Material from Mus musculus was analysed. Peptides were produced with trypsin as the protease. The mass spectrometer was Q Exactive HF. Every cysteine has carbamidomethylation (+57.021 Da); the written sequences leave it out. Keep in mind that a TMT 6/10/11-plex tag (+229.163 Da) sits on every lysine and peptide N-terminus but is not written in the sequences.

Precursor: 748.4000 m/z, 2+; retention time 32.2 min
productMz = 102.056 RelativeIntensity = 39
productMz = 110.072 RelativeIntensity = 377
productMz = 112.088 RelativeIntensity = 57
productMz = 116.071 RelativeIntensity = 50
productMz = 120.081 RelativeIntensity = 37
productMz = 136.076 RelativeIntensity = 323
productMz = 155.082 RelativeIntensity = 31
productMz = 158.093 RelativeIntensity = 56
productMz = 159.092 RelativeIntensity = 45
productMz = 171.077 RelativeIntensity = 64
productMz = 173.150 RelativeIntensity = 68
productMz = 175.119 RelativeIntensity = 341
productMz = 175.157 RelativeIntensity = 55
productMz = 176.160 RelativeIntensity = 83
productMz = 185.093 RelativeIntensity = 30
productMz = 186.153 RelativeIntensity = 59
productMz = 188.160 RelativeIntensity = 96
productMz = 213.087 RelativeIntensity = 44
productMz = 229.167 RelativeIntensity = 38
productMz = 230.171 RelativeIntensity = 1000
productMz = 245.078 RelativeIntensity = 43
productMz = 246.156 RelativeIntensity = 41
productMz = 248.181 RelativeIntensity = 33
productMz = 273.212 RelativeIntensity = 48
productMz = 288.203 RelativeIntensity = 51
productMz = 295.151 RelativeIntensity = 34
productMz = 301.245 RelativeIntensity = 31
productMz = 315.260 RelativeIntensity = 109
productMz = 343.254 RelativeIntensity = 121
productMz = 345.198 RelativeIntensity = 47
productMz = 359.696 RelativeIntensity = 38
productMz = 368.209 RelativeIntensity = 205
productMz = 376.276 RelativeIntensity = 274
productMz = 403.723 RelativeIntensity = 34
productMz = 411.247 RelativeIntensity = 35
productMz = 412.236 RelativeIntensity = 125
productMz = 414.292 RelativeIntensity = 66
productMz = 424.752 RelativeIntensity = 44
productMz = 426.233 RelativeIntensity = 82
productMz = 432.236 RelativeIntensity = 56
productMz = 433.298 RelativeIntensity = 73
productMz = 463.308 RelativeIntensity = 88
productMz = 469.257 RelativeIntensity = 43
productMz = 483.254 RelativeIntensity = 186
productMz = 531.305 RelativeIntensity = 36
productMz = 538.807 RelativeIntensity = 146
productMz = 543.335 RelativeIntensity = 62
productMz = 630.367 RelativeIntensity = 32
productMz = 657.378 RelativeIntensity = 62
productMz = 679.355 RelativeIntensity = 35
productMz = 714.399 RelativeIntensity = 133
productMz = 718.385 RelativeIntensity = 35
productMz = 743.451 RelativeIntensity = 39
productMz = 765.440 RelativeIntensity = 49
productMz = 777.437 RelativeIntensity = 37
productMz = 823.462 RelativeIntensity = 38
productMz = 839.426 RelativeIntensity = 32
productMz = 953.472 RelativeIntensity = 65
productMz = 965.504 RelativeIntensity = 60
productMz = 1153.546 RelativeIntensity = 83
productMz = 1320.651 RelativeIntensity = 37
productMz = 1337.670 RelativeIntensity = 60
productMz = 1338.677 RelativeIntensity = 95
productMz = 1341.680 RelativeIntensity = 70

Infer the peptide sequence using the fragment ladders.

For precursor m/z 748.4000 and charge 2+: neutral mass 1494.785 Da.

y ladder, starting at 19.018 for water plus a proton, read from the C-terminus:
y1 175.119: +156.101 = R
y2 246.156: +71.037 = A
y3 432.236: +186.080 = W
y4 531.305: +99.069 = V
y? 839.426: +308.121 = residues left unassigned
y? 953.472: +114.046 = N
y? 1153.546: +200.074 = perhaps A + E (order unknown)
Interval from the last y ion to the full peptide (MH+): 342.25 = L/I with the terminal +229.16

b ladder as read from the N-terminus, with a proton (1.007) as the base:
b1 343.254: +342.247 = L/I with the terminal +229.16
b2 414.292: +71.038 = A
b3 543.335: +129.043 = E
b4 657.378: +114.043 = N
b5 714.399: +57.021 = G
b7 965.504: +251.105 = perhaps H + N (order unknown)

Sequence with mass gaps: LAENG(251.105 Da)VWAR. L is written for L/I.

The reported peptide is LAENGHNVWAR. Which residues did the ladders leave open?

HN weighs 251.102, for the gap of 251.105.
The whole peptide comes to 1494.789 Da, against 1494.785 measured.

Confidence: very likely
Fragment annotation: 230.171 is cleaved tag | 110.072 is immonium H | 175.119 is y1 | 483.254 is b7++ | 714.399 is b5 | 343.254 is b1 | 315.260 is a1 | 1153.546 is y10 | 426.233 is b6++ | 414.292 is b2 | 953.472 is y8 | 657.378 is b4 | 543.335 is b3 | 965.504 is b7 | 112.088 is immonium R-NH3 | 432.236 is y3 | 158.093 is y1-NH3 | 159.092 is immonium W | 246.156 is y2 | 102.056 is immonium E | 531.305 is y4 | 839.426 is y7